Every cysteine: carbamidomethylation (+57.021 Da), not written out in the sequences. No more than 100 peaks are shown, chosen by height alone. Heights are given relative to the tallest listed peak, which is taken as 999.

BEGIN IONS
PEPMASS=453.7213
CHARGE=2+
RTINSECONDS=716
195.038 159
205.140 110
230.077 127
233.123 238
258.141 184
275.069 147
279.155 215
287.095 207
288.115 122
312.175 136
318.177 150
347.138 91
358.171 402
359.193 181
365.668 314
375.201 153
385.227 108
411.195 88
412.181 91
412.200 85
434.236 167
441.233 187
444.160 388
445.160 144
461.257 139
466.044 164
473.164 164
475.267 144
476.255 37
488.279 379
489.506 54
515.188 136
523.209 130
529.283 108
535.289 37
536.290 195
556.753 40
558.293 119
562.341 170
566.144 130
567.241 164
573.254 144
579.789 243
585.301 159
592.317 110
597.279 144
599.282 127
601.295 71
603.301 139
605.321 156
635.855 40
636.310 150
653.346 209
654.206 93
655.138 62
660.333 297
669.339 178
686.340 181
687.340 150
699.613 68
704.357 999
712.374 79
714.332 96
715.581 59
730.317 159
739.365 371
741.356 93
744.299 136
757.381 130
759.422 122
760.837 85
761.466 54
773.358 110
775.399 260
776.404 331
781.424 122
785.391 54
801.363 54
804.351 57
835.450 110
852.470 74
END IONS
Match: MATDLGNGK
ID confidence: firm, 99%
Other candidates: none in contention
Modified residues: none
Elemental formula: C36H63N11O14S
Calculated mass: 905.4277 Da
Precursor mass error: +0.4 ppm
Backbone bonds with an ion: 6 of 8
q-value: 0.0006
Measured neutral mass: 905.428 Da
Order not fixed by the main ion series: N7-K9
Peak identities:
mz,ion
318.18,y3
375.20,y4
488.28,y5
603.30,y6
704.36,y7
775.40,y8
358.17,y4-NH3
585.30,y6-H2O
686.34,y7-H2O
757.38,y8-H2O
687.34,y7-H2O 13C

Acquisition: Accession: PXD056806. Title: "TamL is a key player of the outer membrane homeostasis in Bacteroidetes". Species sampled: Flavobacterium johnsoniae. Enzyme used for proteolysis: trypsin. Which instrument? timsTOF Pro.